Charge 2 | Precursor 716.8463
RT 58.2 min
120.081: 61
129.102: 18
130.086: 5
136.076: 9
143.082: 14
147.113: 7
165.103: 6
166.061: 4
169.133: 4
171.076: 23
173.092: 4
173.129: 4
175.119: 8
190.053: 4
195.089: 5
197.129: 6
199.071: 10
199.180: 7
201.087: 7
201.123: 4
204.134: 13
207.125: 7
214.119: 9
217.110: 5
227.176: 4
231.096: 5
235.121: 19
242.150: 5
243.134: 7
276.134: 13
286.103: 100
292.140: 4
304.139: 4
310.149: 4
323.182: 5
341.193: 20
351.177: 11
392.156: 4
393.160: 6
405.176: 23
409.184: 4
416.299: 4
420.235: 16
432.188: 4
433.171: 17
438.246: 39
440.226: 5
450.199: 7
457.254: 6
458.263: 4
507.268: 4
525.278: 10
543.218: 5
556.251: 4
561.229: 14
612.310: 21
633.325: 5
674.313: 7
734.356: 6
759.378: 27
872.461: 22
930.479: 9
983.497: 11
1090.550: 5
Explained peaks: y1 (147.113), y2 (204.134), y3 (341.193), y4 (438.246), y5 (525.278), y6 (612.310), y7 (759.378), y8 (872.461), b2 (171.076), b3 (286.103), b4 (433.171), b5 (561.229), b6 (674.313), y1-H2O (129.102), y1-NH3 (130.086), y3-H2O (323.182), y4-H2O (420.235), y5-H2O (507.268), y9-NH3 (983.497), b5-H2O (543.218), a2 (143.082), a4 (405.176), int HG (195.089), int PH-CO (207.125), int PH (235.121), int QL (242.150), int FQ (276.134), int PHG (292.140), int SSPH (409.184), Imm-F (120.081)
Top hit: [+26.0157]-SGDFQLFSSPHGK
Posterior probability: 0.90
Runners-up: none
Mods: an acetaldehyde adduct on the N-terminus | Precursor mass error: -0.2 ppm | Bond coverage: 11 of 12 | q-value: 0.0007 | Measured neutral mass: 1431.678 Da

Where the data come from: The enzyme used for digestion was trypsin. Tandem mass spectra were obtained on Q Exactive.